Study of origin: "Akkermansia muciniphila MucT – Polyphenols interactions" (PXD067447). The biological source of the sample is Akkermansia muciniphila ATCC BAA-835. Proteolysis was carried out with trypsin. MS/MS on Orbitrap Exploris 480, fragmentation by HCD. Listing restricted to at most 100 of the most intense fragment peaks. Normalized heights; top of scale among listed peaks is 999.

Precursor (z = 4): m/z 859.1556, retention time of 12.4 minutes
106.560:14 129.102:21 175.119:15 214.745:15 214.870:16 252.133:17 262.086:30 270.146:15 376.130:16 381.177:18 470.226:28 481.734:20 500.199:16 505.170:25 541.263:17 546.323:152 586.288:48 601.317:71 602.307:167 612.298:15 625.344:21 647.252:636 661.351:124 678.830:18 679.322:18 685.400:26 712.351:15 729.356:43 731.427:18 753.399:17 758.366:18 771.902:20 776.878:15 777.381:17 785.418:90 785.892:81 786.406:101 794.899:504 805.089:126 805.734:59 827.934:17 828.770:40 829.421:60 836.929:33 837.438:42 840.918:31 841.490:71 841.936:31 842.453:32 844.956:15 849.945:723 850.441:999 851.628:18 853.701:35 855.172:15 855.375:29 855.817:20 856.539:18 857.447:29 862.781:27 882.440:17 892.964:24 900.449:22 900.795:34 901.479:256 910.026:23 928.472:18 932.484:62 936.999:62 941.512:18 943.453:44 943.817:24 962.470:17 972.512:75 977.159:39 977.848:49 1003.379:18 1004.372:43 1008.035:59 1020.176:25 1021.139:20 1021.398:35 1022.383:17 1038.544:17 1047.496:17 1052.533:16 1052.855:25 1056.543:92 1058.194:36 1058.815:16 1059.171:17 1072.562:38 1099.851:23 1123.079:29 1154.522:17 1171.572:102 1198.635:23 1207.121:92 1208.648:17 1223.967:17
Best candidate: M[Oxidation]NNETENTAPATEAAAPAQAQQPATGGRGPRGPR (high, 90%)
Mods: oxidation on M1
Precursor error: -7.4 ppm
Backbone bonds with an ion: 14 of 33
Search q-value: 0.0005
Source protein: Small ribosomal subunit protein uS5 (rpsE, A0A2N8I790)
Interpreted peaks:
ion	m/z
y(18)^2	901.479
y(25)^3	805.089
y(25)^2	1207.121
y(20)^2	972.512
y(18)^3	601.317
y(19)^2	936.999
y(21)^2	1008.035
b(9)-17	1004.372
y(26)^3	828.770
y(30)^3	977.159
y(22)^2	1072.562
y(32)^3	1058.194
b(9)	1021.398
b(2)	262.086
y(23)^2	1123.079
y(31)^3	1020.176
b(4)	505.170
y(18)-17^2	892.964
y(25)-17^2	1198.635
y(28)^3	900.449
b(9)-18	1003.379
y(19)-17^2	928.472
y(15)^2	753.399
b(3)	376.130
y(1)	175.119
Probable co-eluting peptide: VLSVDRDRDDNATLK, charge 2, m/z 858.95; its peaks: y(5) 546.323, y(6) 661.351, b(7) 785.418, y(8) 932.484, b(8) 941.512, b(9) 1056.543, b(10) 1171.572